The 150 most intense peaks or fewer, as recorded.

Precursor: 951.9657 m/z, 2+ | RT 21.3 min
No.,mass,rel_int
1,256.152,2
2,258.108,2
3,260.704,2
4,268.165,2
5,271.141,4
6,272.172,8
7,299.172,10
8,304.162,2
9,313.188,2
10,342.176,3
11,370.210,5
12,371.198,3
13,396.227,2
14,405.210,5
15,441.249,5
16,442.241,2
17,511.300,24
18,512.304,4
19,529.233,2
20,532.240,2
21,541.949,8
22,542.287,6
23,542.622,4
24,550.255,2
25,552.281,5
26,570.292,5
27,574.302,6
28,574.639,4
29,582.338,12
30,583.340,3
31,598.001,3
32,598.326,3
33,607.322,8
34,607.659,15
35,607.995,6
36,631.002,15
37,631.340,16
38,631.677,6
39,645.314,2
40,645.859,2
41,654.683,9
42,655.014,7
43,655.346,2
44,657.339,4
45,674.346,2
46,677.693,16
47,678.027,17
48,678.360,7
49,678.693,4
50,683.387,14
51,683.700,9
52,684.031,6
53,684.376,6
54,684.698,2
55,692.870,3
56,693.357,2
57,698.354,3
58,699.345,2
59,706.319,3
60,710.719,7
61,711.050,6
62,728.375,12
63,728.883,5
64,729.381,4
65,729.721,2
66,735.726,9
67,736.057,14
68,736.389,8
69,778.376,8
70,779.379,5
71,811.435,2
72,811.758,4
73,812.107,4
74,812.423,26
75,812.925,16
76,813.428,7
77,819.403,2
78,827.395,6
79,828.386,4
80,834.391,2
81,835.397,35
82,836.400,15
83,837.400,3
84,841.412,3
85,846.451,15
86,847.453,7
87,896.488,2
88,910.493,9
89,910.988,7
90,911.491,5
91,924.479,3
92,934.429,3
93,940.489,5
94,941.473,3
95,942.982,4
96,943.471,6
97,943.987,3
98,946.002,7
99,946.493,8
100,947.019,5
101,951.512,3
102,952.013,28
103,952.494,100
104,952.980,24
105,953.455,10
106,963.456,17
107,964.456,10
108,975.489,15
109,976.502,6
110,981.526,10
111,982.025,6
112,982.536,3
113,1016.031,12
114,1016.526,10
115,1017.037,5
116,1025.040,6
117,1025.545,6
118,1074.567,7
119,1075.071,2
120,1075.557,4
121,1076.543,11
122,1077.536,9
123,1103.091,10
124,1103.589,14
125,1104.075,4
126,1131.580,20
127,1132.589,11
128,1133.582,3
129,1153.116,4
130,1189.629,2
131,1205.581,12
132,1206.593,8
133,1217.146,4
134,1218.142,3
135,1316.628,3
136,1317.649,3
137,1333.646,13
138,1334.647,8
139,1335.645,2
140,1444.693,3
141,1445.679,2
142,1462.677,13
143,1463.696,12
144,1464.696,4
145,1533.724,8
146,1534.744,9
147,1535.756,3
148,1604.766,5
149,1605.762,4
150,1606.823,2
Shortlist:
- VAQAAEQELQGPEFTER (prob. 99%)
Monoisotopic mass: 1901.9119 Da
Precursor neutral mass: 1901.917 Da
Order not shown by the fragments: V1-Q3, P12-E13, E16-R17
Peak assignments:
mz,ion
304.162,y2 +ER
405.210,y3 +T
552.281,y4 +F
778.376,y6 +PE
835.397,y7 +G
963.456,y8 +Q
1076.543,y9 +L
1205.581,y10 +E
1333.646,y11 +Q
1462.677,y12 +E
1533.724,y13 +A
1604.766,y14 +A
299.172,b3 +VAQ
370.210,b4 +A
441.249,b5 +A
570.292,b6 +E
698.354,b7 +Q
827.395,b8 +E
940.489,b9 +L
1316.628,y11-NH3
1444.693,y12-H2O
271.141,internal AQA
396.227,internal LQGP
779.379,y6 iso1
836.400,y7 iso1
837.400,y7 iso2
964.456,y8 iso1
1206.593,y10 iso1
1334.647,y11 iso1
1335.645,y11 iso2
1605.762,y14 iso1

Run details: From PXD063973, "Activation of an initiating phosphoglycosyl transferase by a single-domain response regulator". The sample is from Myxococcus xanthus DK 1622. The sample: strain: DK1622 background; material: cells. The enzyme used for digestion was trypsin. Mass spectrometer Orbitrap Exploris 480, fragmentation HCD.